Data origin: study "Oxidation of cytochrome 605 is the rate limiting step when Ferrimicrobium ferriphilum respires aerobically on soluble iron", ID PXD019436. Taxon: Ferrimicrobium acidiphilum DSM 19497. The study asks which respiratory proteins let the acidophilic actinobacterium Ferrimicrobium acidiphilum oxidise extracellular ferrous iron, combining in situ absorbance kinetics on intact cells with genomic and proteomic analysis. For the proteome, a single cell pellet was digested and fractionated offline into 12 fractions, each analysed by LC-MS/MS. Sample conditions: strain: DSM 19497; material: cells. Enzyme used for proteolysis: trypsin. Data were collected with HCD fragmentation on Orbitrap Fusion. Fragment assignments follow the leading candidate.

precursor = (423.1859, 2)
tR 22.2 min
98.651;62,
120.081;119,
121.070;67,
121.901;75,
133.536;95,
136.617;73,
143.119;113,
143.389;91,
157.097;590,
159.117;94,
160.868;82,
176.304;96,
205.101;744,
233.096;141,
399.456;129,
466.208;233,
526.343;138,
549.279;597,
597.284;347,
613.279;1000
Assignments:
y4: 466.208
y5: 613.279
b2: 233.096
y5-64: 549.279
a2: 205.101
imm F: 120.081
Proposed peptide: TMFSM(ox)GR, probable
Formula: C34H56N10O11S2
Calculated monoisotopic mass: 844.3571 Da
Error: +0.1 ppm
Bonds covered: 2 of 6
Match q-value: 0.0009
Source protein: Putrescine importer PuuP (puuP4, A0A0D8FRC7)
Protein positions: 323-329
Protein's organism: Ferrimicrobium acidiphilum
Order not shown by the fragments: T1-M2, S4-R7